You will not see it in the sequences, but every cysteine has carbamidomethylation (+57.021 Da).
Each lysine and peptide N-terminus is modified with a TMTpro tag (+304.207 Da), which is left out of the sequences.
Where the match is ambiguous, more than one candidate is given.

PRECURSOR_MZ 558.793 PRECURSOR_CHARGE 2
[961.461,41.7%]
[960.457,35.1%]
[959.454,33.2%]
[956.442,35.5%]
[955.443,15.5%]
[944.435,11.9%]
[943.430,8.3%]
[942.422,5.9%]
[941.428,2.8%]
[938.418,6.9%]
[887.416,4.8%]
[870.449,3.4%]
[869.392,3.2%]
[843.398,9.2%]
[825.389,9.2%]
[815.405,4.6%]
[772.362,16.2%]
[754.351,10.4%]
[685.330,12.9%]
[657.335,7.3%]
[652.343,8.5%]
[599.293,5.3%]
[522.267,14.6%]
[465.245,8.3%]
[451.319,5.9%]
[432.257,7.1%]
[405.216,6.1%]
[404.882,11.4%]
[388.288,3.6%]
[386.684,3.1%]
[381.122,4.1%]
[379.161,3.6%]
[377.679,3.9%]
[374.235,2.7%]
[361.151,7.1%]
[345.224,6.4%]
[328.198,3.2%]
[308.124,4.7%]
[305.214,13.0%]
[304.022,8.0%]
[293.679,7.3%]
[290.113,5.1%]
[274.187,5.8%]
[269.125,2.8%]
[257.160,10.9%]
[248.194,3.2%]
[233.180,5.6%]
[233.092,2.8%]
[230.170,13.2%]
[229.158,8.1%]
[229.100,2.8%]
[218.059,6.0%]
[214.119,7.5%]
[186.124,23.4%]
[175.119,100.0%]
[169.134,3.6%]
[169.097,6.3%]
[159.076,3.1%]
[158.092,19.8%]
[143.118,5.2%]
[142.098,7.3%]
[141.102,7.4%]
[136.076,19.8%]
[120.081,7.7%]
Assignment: CGYSAVR 99%
Modifications: only the fixed ones; Formula: C41[13C]7H78N12[15N]2O14S; Theoretical neutral mass: 1115.5718 Da; Explained intensity: 43%; Precursor neutral mass: 1115.571 Da; Termini: one end was not made by the enzyme
Assignments: imm Y (136.08) | y(1)-NH3 (158.09) | y(1) (175.12) | y(2)-NH3 (257.16) | y(2) (274.19) | internal GYS-H2O (290.11) | tag ion (305.21) | internal GYS (308.12) | y(3)-NH3 (328.20) | y(3) (345.22) | internal GYSA (379.16) | y(4) (432.26) | b(1) (465.25) | b(2) (522.27) | y(6) (652.34) | a(3) (657.34) | b(3) (685.33) | b(4)-H2O (754.35) | b(4) (772.36) | a(5) (815.41) | b(5)-H2O (825.39) | b(5) (843.40)

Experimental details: The analysed material came from Rattus norvegicus. Experimental condition: strain: Wistar (RjHan:WI), male; material: liver; fraction: 2. The digest was prepared with trypsin. The instrument in this experiment was Q Exactive HF; ions were fragmented by HCD.